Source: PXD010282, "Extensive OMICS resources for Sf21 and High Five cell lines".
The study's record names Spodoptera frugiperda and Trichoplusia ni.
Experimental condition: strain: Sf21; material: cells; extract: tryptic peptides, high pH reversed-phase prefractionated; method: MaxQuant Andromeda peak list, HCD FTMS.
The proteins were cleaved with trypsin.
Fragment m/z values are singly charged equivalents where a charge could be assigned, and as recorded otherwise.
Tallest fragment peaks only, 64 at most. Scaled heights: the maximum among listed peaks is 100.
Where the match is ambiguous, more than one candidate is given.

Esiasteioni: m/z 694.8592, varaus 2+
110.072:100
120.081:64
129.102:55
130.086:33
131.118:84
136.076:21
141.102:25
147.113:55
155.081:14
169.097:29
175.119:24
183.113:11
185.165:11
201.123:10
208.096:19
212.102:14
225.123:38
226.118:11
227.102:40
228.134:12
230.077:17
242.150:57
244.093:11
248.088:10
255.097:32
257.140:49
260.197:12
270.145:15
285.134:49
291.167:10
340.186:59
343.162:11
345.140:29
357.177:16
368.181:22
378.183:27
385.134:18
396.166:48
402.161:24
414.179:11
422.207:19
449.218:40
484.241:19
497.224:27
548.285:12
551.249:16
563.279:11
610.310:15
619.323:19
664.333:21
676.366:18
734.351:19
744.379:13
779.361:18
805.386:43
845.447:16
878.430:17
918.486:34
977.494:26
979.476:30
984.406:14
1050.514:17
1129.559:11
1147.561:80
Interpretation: IQPATVDIESGMK
Match confidence: high
Mods: none
Elemental formula: C59H101N15O21S
Precursor error: +1.5 ppm
Matched intensity: 29%
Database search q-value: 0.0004
Protein match: WD repeat and FYVE domain-containing protein 3 isoform X1 (LOC118264938, A0A9R0EAD9)
Protein positions: 3448-3460
Protein's organism: Spodoptera frugiperda
Ions assigned: 129.102 [y1-H2O]; 130.086 [y1-NH3]; 147.113 [y1]; 225.123 [b2-NH3]; 242.150 [b2]; 270.145 [PAT internal]; 422.207 [y4]; 484.241 [PATVD internal]; 551.249 [y5]; 664.333 [y6]; 779.361 [y7]; 878.430 [y8]; 979.476 [y9]; 1050.514 [y10]; 1129.559 [y11-H2O]; 1147.561 [y11]